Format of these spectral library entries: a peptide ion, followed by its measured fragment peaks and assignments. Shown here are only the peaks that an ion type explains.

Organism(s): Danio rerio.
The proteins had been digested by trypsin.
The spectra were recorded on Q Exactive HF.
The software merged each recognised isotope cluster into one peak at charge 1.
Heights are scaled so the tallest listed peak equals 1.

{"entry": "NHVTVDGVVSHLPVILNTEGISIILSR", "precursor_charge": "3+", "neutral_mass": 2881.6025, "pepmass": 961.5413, "ms2": {"235.083": [0.09, "b2-NH3"],"252.110": [0.36, "b2"],"310.213": [0.05, "internal-LPV"],"351.177": [0.21, "b3"],"452.224": [0.04, "b4"],"688.438": [0.05, "y6"],"727.890": [0.07, "b14^2+"],"784.433": [0.06, "b15^2+"],"822.406": [0.04, "b8"],"858.536": [0.08, "y8"],"987.570": [0.06, "y9"],"1008.509": [0.13, "b10"],"1088.626": [0.13, "y10"],"1117.576": [0.09, "a11"],"1127.560": [0.18, "b11-H2O"],"1145.574": [0.21, "b11"],"1202.691": [0.19, "y11"],"1258.654": [0.32, "b12"],"1266.703": [0.06, "y24^2+"],"1428.856": [0.05, "y13"],"1624.962": [1.00, "y15"],"2532.425": [0.15, "y24"]}}
ID confidence: secure, 99%

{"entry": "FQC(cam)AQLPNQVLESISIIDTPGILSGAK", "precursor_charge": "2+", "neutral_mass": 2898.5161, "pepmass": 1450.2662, "ms2": {"232.075": [0.05, "internal-C(cam)A"],"276.136": [0.15, "b2"],"340.163": [0.12, "internal-PNQ"],"360.134": [0.37, "internal-QC(cam)A"],"362.203": [0.17, "y4"],"436.166": [0.13, "b3"],"473.218": [0.07, "internal-C(cam)AQL"],"475.286": [0.23, "y5"],"507.206": [0.09, "b4"],"552.313": [0.07, "internal-PNQVL"],"635.267": [0.15, "b5"],"681.359": [0.12, "internal-PNQVLE"],"720.348": [0.06, "a6"],"731.319": [0.06, "b6-NH3"],"742.446": [1.00, "y8"],"748.348": [0.50, "b6"],"843.505": [0.38, "y9"],"958.517": [0.54, "y10"],"1071.606": [0.65, "y11"],"1169.553": [0.09, "b10-NH3"],"1184.682": [0.06, "y12"],"1271.719": [0.88, "y13"],"1384.803": [0.13, "y14"],"1471.828": [0.37, "y15"],"1600.889": [0.12, "y16"],"1713.964": [0.35, "y17"],"2135.186": [0.05, "y21-NH3"],"2152.192": [0.91, "y21"]}}
ID confidence: secure, 99%

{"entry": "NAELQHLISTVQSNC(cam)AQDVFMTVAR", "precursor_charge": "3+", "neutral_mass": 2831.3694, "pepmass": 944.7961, "ms2": {"201.125": [0.19, "internal-IS"],"228.135": [0.21, "internal-VQ"],"246.156": [0.21, "y2"],"446.273": [0.25, "y4"],"577.317": [0.30, "y5"],"724.383": [0.95, "y6"],"806.420": [0.22, "b7"],"823.449": [0.33, "y7"],"919.505": [0.98, "b8"],"938.476": [0.97, "y8"],"1006.532": [0.24, "b9"],"1066.535": [0.93, "y9"],"1137.577": [1.00, "y10"],"1188.624": [0.36, "b11-H2O"],"1297.605": [0.44, "y11"],"1498.696": [0.35, "y13"]}}
ID confidence: secure, 99%